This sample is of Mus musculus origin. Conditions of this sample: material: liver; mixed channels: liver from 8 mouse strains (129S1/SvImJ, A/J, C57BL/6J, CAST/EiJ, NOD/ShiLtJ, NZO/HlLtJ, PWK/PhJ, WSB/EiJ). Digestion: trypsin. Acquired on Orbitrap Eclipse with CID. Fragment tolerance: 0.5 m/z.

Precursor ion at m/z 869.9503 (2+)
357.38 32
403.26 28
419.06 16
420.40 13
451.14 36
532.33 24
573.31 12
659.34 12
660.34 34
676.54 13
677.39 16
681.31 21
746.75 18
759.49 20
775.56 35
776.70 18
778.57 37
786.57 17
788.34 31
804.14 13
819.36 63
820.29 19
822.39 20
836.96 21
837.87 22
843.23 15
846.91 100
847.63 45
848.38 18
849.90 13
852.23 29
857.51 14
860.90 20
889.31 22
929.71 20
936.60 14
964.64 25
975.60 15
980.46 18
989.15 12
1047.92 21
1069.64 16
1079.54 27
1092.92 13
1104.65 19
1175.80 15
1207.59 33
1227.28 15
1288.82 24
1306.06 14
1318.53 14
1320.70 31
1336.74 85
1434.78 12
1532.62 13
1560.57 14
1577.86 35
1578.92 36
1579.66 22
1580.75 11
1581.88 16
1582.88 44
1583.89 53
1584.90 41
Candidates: {"[+304.2071]-NIQVDSPYDIS[+27.9949]R": "85%"}
Modifications: a TMTpro tag on the N-terminus and formylation on S11
Molecular formula: C69[13C]7H120N18[15N]2O26
Calculated mass: 1737.8858 Da
Error: +0.1 ppm
Matched intensity: 26%
Protein match: Dolichyl-diphosphooligosaccharide--protein glycosyltransferase subunit 1 (Rpn1, Q91YQ5)
Protein positions: 381-392
Residues the ladder does not order: D5-S6, Y8-D9, I10-R12
Interpreted peaks:
403.26 → y3+
532.33 → b2+
660.34 → b3+
681.31 → y5+
759.49 → b4+
778.57 → y6+
848.38 → y7-NH3+
857.51 → b5-NH3+
860.90 → prec-H2O++
980.46 → y8+
1079.54 → y9+
1207.59 → y10+
1320.70 → y11+
1336.74 → b9+